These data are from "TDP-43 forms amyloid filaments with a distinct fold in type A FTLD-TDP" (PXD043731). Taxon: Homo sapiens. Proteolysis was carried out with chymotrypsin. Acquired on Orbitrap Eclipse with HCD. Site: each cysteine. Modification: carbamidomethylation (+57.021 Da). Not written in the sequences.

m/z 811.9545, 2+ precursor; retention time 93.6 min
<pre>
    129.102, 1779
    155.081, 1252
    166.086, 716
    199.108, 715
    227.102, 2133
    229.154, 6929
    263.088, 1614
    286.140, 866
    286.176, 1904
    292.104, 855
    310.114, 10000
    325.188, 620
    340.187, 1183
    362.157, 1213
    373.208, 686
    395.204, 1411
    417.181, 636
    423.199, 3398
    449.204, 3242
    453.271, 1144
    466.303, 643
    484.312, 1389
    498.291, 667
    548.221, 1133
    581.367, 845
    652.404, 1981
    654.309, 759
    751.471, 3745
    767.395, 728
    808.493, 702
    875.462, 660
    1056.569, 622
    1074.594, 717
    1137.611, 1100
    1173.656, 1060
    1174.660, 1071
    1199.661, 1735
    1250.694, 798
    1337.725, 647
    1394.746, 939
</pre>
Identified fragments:
* 229.154 = y2
* 286.176 = y3
* 325.188 = PQV internal
* 373.208 = y4
* 466.303 = b4-H2O
* 484.312 = b4
* 581.367 = b5
* 654.309 = PQVAEE internal
* 808.493 = b7
* 1137.611 = b10
* 1250.694 = b11
* 1337.725 = b12
* 1394.746 = b13
Best match: LEKLPQVAEEISGPL
Certainty: 0.99
Other contenders: n/a
Modified residues: none; Theoretical neutral mass: 1621.8927 Da; Mass error: +1.1 ppm; Matched intensity: 28%; Species: Homo sapiens; Precursor neutral mass: 1621.894 Da